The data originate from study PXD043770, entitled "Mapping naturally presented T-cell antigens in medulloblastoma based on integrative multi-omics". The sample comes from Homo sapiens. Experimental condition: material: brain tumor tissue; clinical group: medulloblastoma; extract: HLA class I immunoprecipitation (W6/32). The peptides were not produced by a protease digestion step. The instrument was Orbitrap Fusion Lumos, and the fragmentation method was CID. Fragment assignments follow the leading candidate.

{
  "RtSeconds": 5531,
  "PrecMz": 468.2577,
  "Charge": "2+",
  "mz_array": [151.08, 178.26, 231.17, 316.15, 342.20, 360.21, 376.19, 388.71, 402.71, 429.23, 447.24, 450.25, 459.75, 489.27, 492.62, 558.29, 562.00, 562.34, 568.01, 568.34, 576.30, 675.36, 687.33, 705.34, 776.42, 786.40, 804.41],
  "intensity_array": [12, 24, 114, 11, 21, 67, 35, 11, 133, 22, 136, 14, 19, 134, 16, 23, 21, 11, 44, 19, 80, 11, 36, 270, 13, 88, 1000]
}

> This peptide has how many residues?
8 residues long.

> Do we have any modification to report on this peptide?
No, nothing to report.

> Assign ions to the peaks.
{"y2": 231.17, "internal-DLS": 316.15, "y3-H2O": 342.20, "y3": 360.21, "b3": 376.19, "y4-H2O": 429.23, "y4": 447.24, "b4": 489.27, "b5-H2O": 558.29, "b5": 576.30, "y6": 675.36, "b6-H2O": 687.33, "b6": 705.34, "a7": 776.42, "b7-H2O": 786.40, "b7": 804.41}

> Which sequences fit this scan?
IFDLSEVL
ID confidence: very strong
Competing matches: none in contention